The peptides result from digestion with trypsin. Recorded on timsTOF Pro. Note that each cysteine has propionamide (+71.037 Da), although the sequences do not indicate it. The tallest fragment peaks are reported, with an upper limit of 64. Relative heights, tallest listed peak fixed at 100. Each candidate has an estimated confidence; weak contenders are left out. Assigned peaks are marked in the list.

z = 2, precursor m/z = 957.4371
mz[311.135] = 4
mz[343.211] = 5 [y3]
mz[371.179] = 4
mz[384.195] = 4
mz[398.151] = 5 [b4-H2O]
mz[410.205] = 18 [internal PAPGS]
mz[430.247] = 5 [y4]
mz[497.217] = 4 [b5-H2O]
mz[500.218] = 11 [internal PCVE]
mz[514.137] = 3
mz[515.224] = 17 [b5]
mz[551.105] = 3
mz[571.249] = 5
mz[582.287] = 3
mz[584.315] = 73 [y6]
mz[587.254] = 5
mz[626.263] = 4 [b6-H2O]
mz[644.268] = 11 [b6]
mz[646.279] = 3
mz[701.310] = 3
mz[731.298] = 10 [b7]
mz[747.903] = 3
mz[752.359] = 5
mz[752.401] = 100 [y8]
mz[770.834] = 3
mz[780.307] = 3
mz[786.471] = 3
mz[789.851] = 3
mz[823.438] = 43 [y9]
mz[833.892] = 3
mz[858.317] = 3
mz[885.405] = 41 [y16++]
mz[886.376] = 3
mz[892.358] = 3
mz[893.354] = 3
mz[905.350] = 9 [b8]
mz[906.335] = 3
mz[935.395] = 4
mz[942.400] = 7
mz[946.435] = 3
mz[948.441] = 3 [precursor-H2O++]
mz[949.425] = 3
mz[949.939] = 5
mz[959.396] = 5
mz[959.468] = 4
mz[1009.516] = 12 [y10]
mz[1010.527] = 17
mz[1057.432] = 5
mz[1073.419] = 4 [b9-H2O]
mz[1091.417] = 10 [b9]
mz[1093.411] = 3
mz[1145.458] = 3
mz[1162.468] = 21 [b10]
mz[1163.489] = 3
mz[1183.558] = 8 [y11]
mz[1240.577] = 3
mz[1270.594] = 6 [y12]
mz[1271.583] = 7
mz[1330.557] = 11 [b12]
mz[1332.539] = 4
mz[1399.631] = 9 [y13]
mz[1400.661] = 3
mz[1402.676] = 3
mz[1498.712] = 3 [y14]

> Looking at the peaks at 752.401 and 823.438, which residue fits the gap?
Gap of 71.037 observed, consistent with residue mass 71.037 for alanine (A).

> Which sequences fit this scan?
GSPCVESCWAPAPGSPAR, probability 99%

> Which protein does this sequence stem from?
Calcium/calmodulin-dependent protein kinase kinase 2 (CAMKK2, Q96RR4), residues 558 to 575.

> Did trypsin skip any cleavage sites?
No missed cleavages.